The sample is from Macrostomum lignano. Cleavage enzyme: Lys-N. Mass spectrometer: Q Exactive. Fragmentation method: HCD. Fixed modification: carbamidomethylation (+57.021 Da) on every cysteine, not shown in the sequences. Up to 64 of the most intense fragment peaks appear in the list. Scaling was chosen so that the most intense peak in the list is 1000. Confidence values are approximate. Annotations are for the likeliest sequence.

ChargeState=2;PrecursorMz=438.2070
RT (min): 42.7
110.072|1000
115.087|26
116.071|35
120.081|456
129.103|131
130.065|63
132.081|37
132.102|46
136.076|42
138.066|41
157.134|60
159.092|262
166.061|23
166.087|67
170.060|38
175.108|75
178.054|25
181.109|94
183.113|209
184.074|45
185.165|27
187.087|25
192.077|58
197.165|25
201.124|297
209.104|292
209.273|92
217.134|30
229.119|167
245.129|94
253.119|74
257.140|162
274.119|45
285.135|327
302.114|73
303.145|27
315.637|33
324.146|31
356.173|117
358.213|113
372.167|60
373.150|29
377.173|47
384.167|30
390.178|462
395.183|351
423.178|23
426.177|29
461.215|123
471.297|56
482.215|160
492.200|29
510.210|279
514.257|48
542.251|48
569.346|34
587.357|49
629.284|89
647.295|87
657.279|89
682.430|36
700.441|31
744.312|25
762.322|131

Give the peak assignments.
y2 253.119; y3 390.178; y4 461.215; y5 647.295; y6 762.322; b2 229.119; y3-H2O 372.167; y5-H2O 629.284; y6-H2O 744.312; b5-H2O++ 303.145; a2 201.124; internal AH-CO 181.109; internal AH 209.104; internal HF-CO 257.140; internal DW-CO 274.119; internal HF 285.135; internal DW 302.114; internal AHF 356.173; internal DWA 373.150; internal WAH 395.183; internal DWAH 510.210; internal WAHF 542.251; imm. H 110.072; imm. F 120.081; imm. W 159.092

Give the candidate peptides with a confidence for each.
1) IDWAHFS (confidence 99%)

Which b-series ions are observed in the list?
b2.

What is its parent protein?
ATP synthase subunit d, mitochondrial (A0A1I8H8U1), residues 53 to 59 (not unique: other genes encoding it, 1).

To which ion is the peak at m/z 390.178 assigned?
m/z 390.178 represents y3, namely the last 3 residues (HFS), charge 1+.